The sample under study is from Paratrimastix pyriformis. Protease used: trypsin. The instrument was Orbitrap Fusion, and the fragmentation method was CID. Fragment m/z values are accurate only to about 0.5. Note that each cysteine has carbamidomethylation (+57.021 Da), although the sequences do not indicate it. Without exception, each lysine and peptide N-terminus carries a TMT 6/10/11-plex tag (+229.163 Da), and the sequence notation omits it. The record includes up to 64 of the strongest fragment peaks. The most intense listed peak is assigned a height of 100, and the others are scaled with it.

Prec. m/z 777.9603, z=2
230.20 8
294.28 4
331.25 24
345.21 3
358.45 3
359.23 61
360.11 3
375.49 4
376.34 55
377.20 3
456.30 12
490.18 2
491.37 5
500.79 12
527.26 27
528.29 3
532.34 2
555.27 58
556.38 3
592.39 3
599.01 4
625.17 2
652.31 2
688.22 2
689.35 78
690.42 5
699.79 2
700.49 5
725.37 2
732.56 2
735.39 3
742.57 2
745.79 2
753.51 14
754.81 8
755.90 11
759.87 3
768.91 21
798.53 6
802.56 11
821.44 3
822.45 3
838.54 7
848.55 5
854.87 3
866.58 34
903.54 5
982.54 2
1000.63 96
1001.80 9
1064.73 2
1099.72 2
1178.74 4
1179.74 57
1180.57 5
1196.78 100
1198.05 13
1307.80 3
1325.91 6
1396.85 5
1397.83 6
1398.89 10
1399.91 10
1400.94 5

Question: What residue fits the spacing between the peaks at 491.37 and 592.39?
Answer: They sit 101.02 apart, and that matches threonine (T) (residue mass 101.05).

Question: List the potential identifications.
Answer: EPVPTLPTDK (confident)

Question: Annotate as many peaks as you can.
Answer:
331.25	a1+
359.23	b1+
360.11	b1+ 13C
376.34	y1+
377.20	y1+ 13C
456.30	b2+
491.37	y2+
500.79	y7++
527.26	a3+
555.27	b3+
556.38	b3+ 13C
592.39	y3+
599.01	y9++
652.31	b4+
689.35	y4+
690.42	y4+ 13C
735.39	b5-H2O+
753.51	b5+
768.91	precursor-H2O++
802.56	y5+
838.54	a6+
848.55	b6-H2O+
866.58	b6+
903.54	y6+
982.54	y7-H2O+
1000.63	y7+
1001.80	y7+ 13C
1064.73	b8+
1099.72	y8+
1178.74	y9-H2O+
1179.74	b9+
1180.57	b9+ 13C
1196.78	y9+